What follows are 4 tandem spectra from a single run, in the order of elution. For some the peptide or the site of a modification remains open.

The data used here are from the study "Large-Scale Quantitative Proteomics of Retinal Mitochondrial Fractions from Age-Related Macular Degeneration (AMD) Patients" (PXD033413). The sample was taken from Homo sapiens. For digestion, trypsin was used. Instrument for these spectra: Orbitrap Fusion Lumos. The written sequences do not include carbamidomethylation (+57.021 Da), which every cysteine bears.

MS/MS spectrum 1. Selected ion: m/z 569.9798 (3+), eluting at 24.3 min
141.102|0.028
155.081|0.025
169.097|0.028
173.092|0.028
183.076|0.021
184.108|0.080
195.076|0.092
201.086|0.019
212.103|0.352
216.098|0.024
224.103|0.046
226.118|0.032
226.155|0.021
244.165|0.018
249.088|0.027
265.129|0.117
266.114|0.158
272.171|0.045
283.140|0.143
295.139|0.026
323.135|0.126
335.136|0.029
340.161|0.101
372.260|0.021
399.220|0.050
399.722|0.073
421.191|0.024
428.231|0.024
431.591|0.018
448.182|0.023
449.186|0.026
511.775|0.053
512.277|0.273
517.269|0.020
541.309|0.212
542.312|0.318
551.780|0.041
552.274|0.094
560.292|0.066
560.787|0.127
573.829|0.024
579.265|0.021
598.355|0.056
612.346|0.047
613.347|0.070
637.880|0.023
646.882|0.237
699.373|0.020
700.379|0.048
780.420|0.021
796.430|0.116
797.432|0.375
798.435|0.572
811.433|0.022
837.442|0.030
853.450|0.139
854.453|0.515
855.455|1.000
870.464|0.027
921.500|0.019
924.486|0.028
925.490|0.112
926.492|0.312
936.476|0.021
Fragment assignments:
| m/z | ion |
|---|---|
| 173.092 | a2 |
| 183.076 | b2-H2O |
| 201.086 | b2 |
| 372.260 | y3 |
| 541.309 | y9-NH3++ |
| 598.355 | y10++ |
| 637.880 | y11-H2O++ |
| 646.882 | y11++ |
Candidate: EATNPPVIQEEKPKK [strong]
PTMs: none
Precursor error: -1.6 ppm

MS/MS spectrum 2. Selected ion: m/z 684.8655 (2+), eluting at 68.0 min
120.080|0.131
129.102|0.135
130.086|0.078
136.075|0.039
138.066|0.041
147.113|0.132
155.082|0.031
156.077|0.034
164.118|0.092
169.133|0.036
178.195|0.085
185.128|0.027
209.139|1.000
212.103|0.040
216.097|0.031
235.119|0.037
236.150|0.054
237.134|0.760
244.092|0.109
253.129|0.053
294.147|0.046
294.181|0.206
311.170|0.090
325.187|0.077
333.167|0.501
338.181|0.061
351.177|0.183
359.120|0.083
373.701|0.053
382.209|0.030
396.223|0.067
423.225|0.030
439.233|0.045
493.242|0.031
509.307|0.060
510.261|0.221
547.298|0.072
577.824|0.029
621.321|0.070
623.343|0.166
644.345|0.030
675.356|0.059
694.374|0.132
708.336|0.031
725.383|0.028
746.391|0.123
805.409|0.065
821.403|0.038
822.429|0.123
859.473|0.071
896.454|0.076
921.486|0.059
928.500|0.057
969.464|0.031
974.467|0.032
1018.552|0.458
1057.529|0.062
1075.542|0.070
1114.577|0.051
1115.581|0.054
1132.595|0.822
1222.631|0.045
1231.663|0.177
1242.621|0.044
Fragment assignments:
| m/z | ion |
|---|---|
| 120.080 | F immonium |
| 129.102 | y1-H2O |
| 130.086 | y1-NH3 |
| 147.113 | y1 |
| 185.128 | internal AL |
| 209.139 | a2 |
| 212.103 | internal NP |
| 237.134 | b2 |
| 294.181 | y2 |
| 311.170 | internal VNP |
| 325.187 | internal PVQ |
| 333.167 | b3-H2O |
| 338.181 | b6++ |
| 351.177 | b3 |
| 373.701 | b7++ |
| 396.223 | internal PVQA |
| 423.225 | y3 |
| 509.307 | internal PVQAL |
| 510.261 | y4 |
| 547.298 | b5 |
| 623.343 | y5 |
| 675.356 | b6 |
| 694.374 | y6 |
| 746.391 | b7 |
| 805.409 | y7-NH3 |
| 822.429 | y7 |
| 859.473 | b8 |
| 928.500 | b9-H2O |
| 1018.552 | y9 |
| 1057.529 | b10-H2O |
| 1075.542 | b10 |
| 1114.577 | y10-H2O |
| 1115.581 | y10-NH3 |
| 1132.595 | y10 |
| 1222.631 | b11 |
| 1231.663 | y11 |
Candidate: HVNPVQALSEFK [very strong]
PTMs: none
Precursor error: -2.4 ppm

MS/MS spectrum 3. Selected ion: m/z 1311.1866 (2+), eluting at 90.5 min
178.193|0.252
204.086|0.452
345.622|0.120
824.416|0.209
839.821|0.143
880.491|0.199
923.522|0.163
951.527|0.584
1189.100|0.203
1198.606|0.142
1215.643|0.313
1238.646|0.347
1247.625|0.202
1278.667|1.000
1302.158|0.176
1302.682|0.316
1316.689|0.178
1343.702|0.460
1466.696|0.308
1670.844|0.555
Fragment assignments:
| m/z | ion |
|---|---|
| 824.416 | y7 |
| 880.491 | b8 |
| 923.522 | a9 |
| 951.527 | b9 |
| 1198.606 | y22++ |
| 1238.646 | y23-NH3++ |
| 1278.667 | y11 |
| 1302.682 | parent-NH3++ |
| 1343.702 | b13 |
| 1670.844 | y15 |
Candidate: KPADLQNLAPGTHPPFITFNSEVK [weak]

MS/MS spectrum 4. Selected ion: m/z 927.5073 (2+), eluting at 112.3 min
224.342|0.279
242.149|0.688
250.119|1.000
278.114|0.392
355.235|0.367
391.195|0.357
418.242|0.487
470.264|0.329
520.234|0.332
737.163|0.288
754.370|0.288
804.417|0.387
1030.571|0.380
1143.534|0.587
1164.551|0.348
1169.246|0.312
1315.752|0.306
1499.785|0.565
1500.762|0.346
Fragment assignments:
| m/z | ion |
|---|---|
| 242.149 | b2 |
| 355.235 | b3 |
| 470.264 | y4 |
| 1030.571 | y9 |
| 1499.785 | y14 |
Candidate: QLLPDGSLFISNVVHSK [strong]
PTMs: none
Precursor error: -2.5 ppm